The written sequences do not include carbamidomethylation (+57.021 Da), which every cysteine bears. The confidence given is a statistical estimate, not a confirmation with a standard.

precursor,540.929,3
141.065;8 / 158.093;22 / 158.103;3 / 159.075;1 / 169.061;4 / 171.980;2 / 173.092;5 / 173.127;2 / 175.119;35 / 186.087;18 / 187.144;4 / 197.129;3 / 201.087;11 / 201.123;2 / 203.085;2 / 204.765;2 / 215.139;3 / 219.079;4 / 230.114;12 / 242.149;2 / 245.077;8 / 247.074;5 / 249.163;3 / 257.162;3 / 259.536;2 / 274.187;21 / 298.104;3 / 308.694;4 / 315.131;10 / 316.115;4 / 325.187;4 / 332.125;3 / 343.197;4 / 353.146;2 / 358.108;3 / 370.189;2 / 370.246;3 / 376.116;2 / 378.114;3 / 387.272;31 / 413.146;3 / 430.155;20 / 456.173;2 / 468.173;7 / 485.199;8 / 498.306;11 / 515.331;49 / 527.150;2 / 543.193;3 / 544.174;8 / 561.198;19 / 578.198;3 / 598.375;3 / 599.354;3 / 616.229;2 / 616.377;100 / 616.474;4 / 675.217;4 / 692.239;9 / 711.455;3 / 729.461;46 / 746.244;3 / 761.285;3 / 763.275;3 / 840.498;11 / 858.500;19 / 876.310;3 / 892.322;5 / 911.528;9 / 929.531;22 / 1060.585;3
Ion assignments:
175.119  y1 +R
274.187  y2 +V
387.272  y3 +L
515.331  y4 +Q
616.377  y5 +T
308.694  y5²⁺
729.461  y6 +L
858.500  y7 +E
1060.585  y9 +MA
186.087  b2 +NA
315.131  b3 +E
430.155  b4 +D
561.198  b5 +M
692.239  b6 +M
763.275  b7 +A
892.322  b8 +E
257.162  y2-NH3
370.246  y3-NH3
498.306  y4-NH3
599.354  y5-NH3
711.455  y6-H2O
840.498  y7-H2O
911.528  y8-H2O
169.061  b2-NH3
298.104  b3-NH3
543.193  b5-H2O
544.174  b5-NH3
675.217  b6-NH3
746.244  b7-NH3
158.093  a2
173.092  int. AE-CO
187.144  int. LT-CO
197.129  int. LT-H2O
201.087  int. AE
203.085  int. MA
215.139  int. LT
219.079  int. DM-CO
230.114  int. TQ
242.149  int. QL
245.077  int. ED
247.074  int. DM
316.115  int. AED
325.187  int. LTQ-H2O
343.197  int. LTQ
358.108  int. EDM-H2O
376.116  int. EDM
378.114  int. DMM
Best hit: NAEDMMAELTQLVR (99%)
PTMs: none; Chemical formula: C66H113N19O24S2; Cleavages seen: 12 of 13; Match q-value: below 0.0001; From protein: HD family phosphohydrolase (B9G79_03785, A0A1Z3N5L0); Residues: 108-121; Precursor neutral mass: 1619.765 Da; Order not shown by the fragments: N1-A2

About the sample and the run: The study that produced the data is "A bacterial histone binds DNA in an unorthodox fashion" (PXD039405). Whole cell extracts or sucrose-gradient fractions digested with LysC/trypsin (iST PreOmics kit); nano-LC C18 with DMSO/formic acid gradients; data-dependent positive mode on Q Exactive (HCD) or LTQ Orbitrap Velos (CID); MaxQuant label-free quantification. Sample details: organism: Bdellovibrio bacteriovorus; material: cells; extract: whole cell extract; method: Q Exactive, HCD, 120 min gradient. Protein cleavage by trypsin. Peptides were fragmented with HCD.